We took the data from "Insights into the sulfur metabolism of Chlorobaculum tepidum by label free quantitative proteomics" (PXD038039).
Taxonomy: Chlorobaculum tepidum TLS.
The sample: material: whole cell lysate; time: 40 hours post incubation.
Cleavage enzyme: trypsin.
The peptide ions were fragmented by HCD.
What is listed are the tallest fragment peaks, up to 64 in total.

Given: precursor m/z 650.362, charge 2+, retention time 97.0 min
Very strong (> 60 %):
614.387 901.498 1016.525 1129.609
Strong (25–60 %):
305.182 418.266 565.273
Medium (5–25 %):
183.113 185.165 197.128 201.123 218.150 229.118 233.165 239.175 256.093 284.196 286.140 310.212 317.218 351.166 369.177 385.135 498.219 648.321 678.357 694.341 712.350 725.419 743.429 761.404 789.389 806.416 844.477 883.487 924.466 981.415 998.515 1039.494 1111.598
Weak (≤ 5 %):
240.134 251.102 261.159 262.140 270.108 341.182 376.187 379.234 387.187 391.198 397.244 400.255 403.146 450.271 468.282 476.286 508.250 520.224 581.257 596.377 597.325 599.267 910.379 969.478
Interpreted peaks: y_2 +AK (218.150) | y_3 +S (305.182) | y_4 +L (418.266) | y_6 +PV (614.387) | y_7 +E (743.429) | y_8 +T (844.477) | y_9 +G (901.498) | y_10 +D (1016.525) | y_11 +L (1129.609) | b_3 +AVL (284.196) | y_2-NH3 (201.123) | y_4-H2O (400.255) | y_6-H2O (596.377) | y_7-H2O (725.419) | y_9-H2O (883.487) | y_10-H2O (998.515) | y_11-H2O (1111.598) | int(PV) (197.128) | int(LD) (229.118) | int(LDG) (286.140) | int(PVL) (310.212) | int(LDGT) (387.187) | int(PVLS) (397.244) | int(DGTE) (403.146) | int(PVLSA) (468.282)
Best match: AVLDGTEPVLSAK
How sure: 0.99
Modifications: none; Intensity explained: 68%; Bond coverage: 9 of 12; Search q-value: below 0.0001; From protein: Glutamate synthase, small subunit (gltD-2, Q8KFC5); Precursor neutral mass: 1298.709 Da